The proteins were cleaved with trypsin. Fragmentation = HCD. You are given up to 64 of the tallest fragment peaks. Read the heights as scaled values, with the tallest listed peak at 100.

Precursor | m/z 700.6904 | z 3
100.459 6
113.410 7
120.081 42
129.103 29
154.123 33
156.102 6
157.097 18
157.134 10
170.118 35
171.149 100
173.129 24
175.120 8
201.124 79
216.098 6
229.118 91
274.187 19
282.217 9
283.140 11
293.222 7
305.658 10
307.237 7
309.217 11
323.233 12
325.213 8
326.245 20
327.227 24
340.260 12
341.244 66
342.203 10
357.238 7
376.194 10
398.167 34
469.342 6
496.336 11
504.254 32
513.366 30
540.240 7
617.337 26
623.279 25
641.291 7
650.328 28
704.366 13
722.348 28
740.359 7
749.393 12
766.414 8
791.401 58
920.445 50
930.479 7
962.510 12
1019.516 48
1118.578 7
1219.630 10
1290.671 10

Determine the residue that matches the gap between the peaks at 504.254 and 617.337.
For a gap of 113.083, the match is leucine or isoleucine (L/I), with residue mass 113.084.

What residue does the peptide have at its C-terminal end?
Residue: arginine (R).

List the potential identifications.
DLLPGQDAATVVESSIQNSR, 99%

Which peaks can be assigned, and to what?
175.120: y1
201.124: a2
229.118: b2
283.140: int PGQ
342.203: b3
376.194: y3
398.167: int PGQD
504.254: y4
540.240: int PGQDAA
617.337: y5
704.366: y6
791.401: y7
920.445: y8
1019.516: y9
1118.578: y10
1219.630: y11
1290.671: y12

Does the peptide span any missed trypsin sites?
Missed cleavages: none.

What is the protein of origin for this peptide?
Interleukin-1 receptor-like 1 (Il1rl1, P14719), residues 428 to 447.

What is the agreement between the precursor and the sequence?
Using the theoretical m/z of 700.6904, one obtains an error of -0.1 ppm.